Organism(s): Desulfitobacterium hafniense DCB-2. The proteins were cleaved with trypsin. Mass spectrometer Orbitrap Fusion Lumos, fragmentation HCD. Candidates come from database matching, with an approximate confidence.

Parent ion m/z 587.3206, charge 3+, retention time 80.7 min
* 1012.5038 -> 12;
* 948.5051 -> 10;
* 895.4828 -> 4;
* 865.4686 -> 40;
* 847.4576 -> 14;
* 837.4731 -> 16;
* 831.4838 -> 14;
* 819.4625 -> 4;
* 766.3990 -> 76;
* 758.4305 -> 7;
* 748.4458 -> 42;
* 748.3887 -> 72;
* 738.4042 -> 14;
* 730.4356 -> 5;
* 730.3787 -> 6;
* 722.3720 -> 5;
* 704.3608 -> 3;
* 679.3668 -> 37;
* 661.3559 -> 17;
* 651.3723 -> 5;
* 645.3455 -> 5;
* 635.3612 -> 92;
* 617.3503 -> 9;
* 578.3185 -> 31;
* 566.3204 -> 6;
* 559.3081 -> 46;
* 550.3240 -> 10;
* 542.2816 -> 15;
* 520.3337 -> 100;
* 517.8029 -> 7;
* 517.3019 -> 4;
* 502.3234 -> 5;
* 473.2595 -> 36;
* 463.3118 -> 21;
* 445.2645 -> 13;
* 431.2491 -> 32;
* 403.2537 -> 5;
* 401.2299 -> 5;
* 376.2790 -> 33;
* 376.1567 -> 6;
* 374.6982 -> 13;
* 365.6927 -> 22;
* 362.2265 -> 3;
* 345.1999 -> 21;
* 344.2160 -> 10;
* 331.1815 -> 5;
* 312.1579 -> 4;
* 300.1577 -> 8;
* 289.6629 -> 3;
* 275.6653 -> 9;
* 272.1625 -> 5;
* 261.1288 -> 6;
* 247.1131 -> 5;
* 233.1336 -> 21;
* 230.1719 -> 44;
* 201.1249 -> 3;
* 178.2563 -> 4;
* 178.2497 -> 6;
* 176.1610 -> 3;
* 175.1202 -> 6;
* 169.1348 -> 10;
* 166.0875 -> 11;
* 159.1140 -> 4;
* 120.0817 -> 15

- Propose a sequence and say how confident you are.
  #1 [TMT6plex]-NSFTSVM[Oxidation]IDGSK[TMT6plex] [very strong]

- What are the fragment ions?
  376.2790 y(1); 463.3118 y(2); 520.3337 y(3); 635.3612 y(4); 748.4458 y(5); 895.4828 y(6); 344.2160 b(1); 431.2491 b(2); 578.3185 b(3); 679.3668 b(4); 766.3990 b(5); 865.4686 b(6); 1012.5038 b(7); 502.3234 y(3)-H2O; 617.3503 y(4)-H2O; 730.4356 y(5)-H2O; 831.4838 y(6)-CH4SO; 661.3559 b(4)-H2O; 748.3887 b(5)-H2O; 847.4576 b(6)-H2O; 948.5051 b(7)-CH4SO; 403.2537 a(2); 550.3240 a(3); 651.3723 a(4); 738.4042 a(5); 837.4731 a(6); 233.1336 internal M[Oxidation]I-CO; 247.1131 internal VM[Oxidation]; 261.1288 internal M[Oxidation]I; 376.1567 internal M[Oxidation]ID; 120.0817 immonium F; 230.1719 tag ion

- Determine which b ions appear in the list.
  b1, b2, b3, b4, b5, b6 and b7.